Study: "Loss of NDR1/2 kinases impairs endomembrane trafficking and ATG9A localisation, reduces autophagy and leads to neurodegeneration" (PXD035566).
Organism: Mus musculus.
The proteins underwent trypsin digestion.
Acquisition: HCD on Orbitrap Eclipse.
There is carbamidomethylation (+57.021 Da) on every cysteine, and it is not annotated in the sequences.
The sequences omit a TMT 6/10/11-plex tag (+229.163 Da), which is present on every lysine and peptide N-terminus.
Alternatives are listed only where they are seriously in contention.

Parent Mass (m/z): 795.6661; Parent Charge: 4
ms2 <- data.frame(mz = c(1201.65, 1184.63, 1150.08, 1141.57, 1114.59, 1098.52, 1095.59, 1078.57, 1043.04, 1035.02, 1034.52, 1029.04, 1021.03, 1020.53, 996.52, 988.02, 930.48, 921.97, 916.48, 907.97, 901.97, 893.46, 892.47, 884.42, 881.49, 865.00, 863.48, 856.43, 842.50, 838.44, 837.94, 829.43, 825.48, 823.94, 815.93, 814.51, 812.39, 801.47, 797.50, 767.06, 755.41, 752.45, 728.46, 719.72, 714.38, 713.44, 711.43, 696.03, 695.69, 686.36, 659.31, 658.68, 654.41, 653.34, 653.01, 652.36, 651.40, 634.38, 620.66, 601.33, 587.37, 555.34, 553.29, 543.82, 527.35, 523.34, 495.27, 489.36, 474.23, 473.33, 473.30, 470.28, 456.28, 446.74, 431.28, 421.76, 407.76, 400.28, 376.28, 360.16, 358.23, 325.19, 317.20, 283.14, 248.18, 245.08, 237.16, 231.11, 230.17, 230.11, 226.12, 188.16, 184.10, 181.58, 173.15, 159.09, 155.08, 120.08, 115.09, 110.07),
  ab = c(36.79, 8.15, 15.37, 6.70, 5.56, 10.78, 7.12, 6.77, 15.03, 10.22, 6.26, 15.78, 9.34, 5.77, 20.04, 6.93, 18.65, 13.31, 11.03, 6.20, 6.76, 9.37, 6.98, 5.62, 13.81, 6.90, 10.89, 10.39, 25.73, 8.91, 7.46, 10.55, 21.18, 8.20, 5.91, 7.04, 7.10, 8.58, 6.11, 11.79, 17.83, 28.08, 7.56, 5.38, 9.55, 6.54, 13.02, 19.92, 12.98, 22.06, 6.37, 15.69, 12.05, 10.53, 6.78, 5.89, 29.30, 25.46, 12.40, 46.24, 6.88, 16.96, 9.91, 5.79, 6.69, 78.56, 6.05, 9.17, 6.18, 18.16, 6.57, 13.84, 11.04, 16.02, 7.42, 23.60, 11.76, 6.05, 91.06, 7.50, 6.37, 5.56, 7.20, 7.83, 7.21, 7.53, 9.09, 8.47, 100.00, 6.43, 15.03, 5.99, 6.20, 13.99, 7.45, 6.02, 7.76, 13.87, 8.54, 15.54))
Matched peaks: 376.28 is y1 +K, 523.34 is y2 +F, 651.40 is y3 +Q, 752.45 is y4 +T, 881.49 is y5 +E, 996.52 is y6 +D, 1095.59 is y7 +V, 317.20 is b1 +S, 473.30 is b2 +R, 237.16 is b2++, 728.46 is b5 +VVG, 842.50 is b6 +N, 421.76 is b6++, 470.28 is b7++ +P, 543.82 is b8++ +F, 1201.65 is b9 +D, 601.33 is b9++, 837.94 is b13++, 901.97 is b14++ +Q, 930.48 is b15++ +G, 620.66 is b15+++, 653.01 is b16+++ +P, 1043.04 is b17++ +Q, 695.69 is b17+++, 1150.08 is b19++ +VD, 767.06 is b19+++, 634.38 is y3-NH3, 863.48 is y5-H2O, 456.28 is b2-NH3, 555.34 is b3-NH3, 654.41 is b4-NH3, 711.43 is b5-NH3, 825.48 is b6-NH3, 1184.63 is b9-NH3, 714.38 is b11-NH3++, 829.43 is b13-NH3++, 893.46 is b14-NH3++, 921.97 is b15-NH3++, 1034.52 is b17-NH3++, 1141.57 is b19-NH3++, 814.51 is a6, 155.08 is int(GP), 226.12 is int(PQ), 230.11 is int(TQ), 245.08 is int(DE), 283.14 is int(QGP), 325.19 is int(PQV), 360.16 is int(PFD), 474.23 is int(SRTE), 120.08 is imm(F), 230.17 is cleaved tag, 653.34 is b16+++ isotope, 696.03 is b17+++ isotope, 838.44 is b13++ isotope, 1035.02 is b17-NH3++ isotope
Best hit: SRVVGNPFDSRTEQGPQVDETQFK
Estimated confidence: 99%
Close rivals: none
Formula: C132[13C]8H221N37[15N]2O45
Calculated monoisotopic mass: 3178.6413 Da
Precursor error: -1.9 ppm
Explained intensity: 70%
Bonds covered: 18 of 23
Protein: Aldehyde dehydrogenase, mitochondrial (Aldh2, P47738)
Organism: Mus musculus
Observed mass: 3178.635 Da